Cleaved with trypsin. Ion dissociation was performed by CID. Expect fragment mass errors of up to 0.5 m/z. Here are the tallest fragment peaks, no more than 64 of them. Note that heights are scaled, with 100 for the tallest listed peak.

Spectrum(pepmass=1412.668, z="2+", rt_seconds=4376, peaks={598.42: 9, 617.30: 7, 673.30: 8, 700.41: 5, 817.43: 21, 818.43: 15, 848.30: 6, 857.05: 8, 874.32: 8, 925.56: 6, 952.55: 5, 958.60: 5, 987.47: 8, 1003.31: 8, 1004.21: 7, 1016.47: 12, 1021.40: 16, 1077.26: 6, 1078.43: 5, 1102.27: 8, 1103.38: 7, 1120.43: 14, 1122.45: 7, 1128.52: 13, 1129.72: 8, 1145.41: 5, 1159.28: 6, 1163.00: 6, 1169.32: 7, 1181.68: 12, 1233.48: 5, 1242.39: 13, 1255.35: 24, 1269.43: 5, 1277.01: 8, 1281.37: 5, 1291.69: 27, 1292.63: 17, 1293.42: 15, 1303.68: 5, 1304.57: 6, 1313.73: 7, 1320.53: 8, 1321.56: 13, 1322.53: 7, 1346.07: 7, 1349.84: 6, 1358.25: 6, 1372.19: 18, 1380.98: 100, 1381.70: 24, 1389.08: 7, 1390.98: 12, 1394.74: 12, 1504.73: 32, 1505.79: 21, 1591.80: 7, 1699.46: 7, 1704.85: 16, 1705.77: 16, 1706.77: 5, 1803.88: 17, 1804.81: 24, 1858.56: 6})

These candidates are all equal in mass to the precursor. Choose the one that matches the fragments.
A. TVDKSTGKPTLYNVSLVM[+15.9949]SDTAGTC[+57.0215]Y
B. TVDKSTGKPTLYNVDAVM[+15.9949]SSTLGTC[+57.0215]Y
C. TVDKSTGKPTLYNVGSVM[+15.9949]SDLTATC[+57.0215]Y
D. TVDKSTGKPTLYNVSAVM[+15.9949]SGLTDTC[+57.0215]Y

TVDKSTGKPTLYNVSLVM[+15.9949]SDTAGTC[+57.0215]Y, choice A.

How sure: 0.99
Marked peaks:
* 817.43 = b8
* 818.43 = b8 13C
* 874.32 = y8
* 987.47 = a10
* 1003.31 = y9-H2O
* 1021.40 = y9
* 1120.43 = y10
* 1128.52 = b11
* 1233.48 = y11
* 1242.39 = b24^2
* 1255.35 = y23^2
* 1291.69 = b12
* 1292.63 = b12 13C
* 1320.53 = y12
* 1504.73 = b14
* 1505.79 = b14 13C
* 1591.80 = b15
* 1704.85 = b16
* 1705.77 = b16 13C
* 1803.88 = b17
* 1804.81 = b17 13C